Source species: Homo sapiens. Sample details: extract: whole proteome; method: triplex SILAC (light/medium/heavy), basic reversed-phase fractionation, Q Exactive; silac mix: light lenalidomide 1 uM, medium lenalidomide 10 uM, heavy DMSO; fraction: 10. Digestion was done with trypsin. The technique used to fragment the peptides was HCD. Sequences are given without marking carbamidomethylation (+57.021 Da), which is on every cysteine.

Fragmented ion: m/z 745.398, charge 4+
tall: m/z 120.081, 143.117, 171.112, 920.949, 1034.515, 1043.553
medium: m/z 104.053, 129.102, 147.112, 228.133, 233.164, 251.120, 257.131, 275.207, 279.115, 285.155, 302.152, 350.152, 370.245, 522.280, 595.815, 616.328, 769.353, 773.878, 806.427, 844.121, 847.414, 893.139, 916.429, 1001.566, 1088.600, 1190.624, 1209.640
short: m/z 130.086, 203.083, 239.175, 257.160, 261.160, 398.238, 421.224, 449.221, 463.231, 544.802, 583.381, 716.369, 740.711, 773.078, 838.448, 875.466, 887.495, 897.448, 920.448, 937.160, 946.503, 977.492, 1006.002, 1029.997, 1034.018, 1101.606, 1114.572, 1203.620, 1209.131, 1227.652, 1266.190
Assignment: VAMFLTDSNNIKEVLLFPAMKPEDKK [90%]
Share of listed intensity explained: 62%; Protein: Lysine--tRNA ligase (KARS1, Q15046); Residues: 554-579; Taxon: Homo sapiens; Residues the ladder does not order: V1-A2, T6-L16, M20-K21, P22-D24
Matched peaks:
- imm. M, 104.053
- imm. F, 120.081
- y1-H2O, 129.102
- y1-NH3, 130.086
- a2, 143.117
- y1, 147.112
- b2, 171.112
- internal AM, 203.083
- internal NI, 228.133
- internal FL-CO, 233.164
- internal MF-CO, 251.120
- internal FL, 261.160
- y2, 275.207
- internal MF, 279.115
- b3, 302.152
- internal AMF, 350.152
- a4, 421.224
- b4, 449.221
- y9++, 522.280
- y10++, 595.815
- y5, 616.328
- y21+++, 806.427
- y22+++, 844.121
- y7, 875.466
- y23+++, 893.139
- y8, 946.503
- y9, 1043.553
- y10, 1190.624
- y21++, 1209.131
- y21++ 13C, 1209.640